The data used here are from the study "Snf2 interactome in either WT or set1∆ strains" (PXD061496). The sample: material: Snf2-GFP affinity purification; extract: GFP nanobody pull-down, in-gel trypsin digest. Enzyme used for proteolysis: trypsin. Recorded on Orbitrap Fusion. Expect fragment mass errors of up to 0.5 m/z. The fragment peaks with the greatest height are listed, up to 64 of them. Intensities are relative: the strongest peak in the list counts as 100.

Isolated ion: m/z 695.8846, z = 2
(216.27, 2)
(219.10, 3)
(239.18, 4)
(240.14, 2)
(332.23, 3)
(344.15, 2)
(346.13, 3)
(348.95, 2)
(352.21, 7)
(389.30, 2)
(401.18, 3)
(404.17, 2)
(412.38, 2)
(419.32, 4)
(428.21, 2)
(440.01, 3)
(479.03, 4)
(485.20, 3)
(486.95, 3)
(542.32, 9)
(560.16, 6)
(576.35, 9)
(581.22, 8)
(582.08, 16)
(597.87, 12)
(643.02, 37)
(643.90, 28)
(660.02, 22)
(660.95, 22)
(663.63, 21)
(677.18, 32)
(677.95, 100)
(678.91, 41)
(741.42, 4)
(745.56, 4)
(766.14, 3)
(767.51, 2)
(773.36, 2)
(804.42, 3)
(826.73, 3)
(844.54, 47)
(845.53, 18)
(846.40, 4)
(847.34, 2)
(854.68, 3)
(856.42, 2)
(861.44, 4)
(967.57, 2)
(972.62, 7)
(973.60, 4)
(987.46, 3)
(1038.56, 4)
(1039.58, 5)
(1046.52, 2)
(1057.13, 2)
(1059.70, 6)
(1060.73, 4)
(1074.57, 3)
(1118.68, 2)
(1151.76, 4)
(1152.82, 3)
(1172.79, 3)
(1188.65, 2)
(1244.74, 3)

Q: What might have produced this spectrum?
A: SMLSKPETLSIGK
Confidence: 0.99

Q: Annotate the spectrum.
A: y4 = 404.17, y8 = 844.54, y9 = 972.62, y9^2 = 486.95, y10 = 1059.70, y11 = 1172.79, b2 = 219.10, b3 = 332.23, b4 = 419.32, b7 = 773.36, b9 = 987.46, b10 = 1074.57, b12 = 1244.74, b4-18 = 401.18, b8-18 = 856.42, y8+i = 845.53, y9+i = 973.60, y10+i = 1060.73